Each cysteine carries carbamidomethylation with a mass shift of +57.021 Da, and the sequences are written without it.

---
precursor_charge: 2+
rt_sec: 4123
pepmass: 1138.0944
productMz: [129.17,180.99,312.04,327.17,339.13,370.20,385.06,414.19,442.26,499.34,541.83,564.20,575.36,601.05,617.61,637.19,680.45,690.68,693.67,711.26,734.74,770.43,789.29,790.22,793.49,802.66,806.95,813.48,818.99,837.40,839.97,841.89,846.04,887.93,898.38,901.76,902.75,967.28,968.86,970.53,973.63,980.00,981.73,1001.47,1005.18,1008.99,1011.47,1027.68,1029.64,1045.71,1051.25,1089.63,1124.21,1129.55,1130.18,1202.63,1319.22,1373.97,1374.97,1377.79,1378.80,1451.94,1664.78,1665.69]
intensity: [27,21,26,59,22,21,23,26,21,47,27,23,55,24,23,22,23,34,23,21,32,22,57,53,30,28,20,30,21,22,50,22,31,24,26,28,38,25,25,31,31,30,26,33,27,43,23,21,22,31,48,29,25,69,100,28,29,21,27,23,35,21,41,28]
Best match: AKAVELGTQMCIAIVDSGGNLK, 0.99
Modified residues: only the fixed ones; Theoretical neutral mass: 2274.1712 Da; Mass error: +1.3 ppm; Matched intensity: 30%; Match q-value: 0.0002; Protein: Formaldehyde-sensing protein EfgA (efgA, P0DX96); Location: 17-38; Precursor neutral mass: 2274.174 Da; Order not fixed by the main ion series: A1-V4, L6-T8, C11-I12, S17-K22
Peak identities:
129.17 → y1-H2O
370.20 → b4
414.19 → y4-NH3
499.34 → b5
575.36 → y6
680.45 → y13-H2O^2+
690.68 → y7
770.43 → b8
789.29 → y8
793.49 → b15^2+
898.38 → b9
902.75 → y9
973.63 → y10
1011.47 → b10-H2O
1029.64 → b10
1129.55 → prec-H2O^2+
1373.97 → b13
1377.79 → y13

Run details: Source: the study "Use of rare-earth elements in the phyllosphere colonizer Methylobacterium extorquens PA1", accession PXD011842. Derived from Methylorubrum extorquens PA1. Conditions of this sample: strain: PA1; material: bacterial cells. enzyme=trypsin. Spectra were recorded on Orbitrap Fusion using HCD fragmentation. The fragment scans are low resolution (about ±0.5 m/z).